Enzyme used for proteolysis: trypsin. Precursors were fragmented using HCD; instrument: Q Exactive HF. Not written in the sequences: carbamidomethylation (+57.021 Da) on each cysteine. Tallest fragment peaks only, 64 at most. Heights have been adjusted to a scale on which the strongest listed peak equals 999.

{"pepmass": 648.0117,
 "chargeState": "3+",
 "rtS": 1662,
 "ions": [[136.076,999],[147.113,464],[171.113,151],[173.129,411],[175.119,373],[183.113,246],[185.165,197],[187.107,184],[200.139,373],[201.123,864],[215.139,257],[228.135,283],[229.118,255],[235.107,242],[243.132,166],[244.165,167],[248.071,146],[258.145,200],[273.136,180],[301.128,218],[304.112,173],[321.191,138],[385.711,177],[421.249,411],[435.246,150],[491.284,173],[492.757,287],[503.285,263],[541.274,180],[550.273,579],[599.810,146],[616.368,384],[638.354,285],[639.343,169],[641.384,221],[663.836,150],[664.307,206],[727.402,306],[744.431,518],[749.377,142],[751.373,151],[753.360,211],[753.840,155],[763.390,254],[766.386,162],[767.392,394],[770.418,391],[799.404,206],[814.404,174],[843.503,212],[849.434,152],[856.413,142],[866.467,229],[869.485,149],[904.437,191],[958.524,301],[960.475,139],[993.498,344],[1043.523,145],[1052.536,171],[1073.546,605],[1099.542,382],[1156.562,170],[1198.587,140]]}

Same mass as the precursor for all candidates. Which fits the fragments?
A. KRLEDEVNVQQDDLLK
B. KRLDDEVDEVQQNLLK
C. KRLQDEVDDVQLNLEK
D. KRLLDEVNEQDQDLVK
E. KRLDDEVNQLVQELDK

C, which is KRLQDEVDDVQLNLEK.

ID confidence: 99%
Ion assignments: 147.113 y1 +K, 503.285 y4 +NLE, 616.368 y5 +L, 744.431 y6 +Q, 843.503 y7 +V, 958.524 y8 +D, 1073.546 y9 +D, 641.384 b5, 321.191 b5^2+, 770.418 b6 +E, 385.711 b6^2+, 869.485 b7 +V, 435.246 b7^2+, 492.757 b8^2+ +D, 1099.542 b9 +D, 550.273 b9^2+, 599.810 b10^2+ +V, 663.836 b11^2+ +Q, 258.145 y2-18, 727.402 y6-17, 541.274 b9-18^2+